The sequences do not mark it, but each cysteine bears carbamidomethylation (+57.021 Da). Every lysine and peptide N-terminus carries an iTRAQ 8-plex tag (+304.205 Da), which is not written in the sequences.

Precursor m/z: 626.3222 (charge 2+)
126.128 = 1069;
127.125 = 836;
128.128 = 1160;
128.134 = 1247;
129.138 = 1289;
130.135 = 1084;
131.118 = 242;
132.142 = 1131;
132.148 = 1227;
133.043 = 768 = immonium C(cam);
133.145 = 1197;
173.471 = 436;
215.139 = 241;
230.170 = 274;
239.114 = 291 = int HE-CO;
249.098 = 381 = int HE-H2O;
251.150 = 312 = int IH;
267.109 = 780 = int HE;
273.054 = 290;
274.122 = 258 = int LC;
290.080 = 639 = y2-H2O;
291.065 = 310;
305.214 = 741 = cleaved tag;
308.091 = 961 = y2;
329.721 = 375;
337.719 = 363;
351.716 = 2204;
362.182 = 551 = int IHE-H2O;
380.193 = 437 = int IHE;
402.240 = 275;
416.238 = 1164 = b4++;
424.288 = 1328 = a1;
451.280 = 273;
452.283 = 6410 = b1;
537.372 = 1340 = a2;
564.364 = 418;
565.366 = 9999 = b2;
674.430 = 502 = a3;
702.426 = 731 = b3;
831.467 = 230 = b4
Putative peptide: FIHELCE [0.99]
Modifications: only the fixed ones
Elemental formula: C49[13C]7H86N13[15N]O16S
Calculated mass: 1250.6272 Da
Precursor error: +2.1 ppm
Matched intensity: 64%
Bonds covered: 5 of 6
Neutral mass: 1250.630 Da

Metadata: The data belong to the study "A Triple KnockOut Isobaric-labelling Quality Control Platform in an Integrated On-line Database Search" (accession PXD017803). The biological material was derived from Saccharomyces cerevisiae. Protease for the digest: trypsin. Fragment ions were generated by HCD.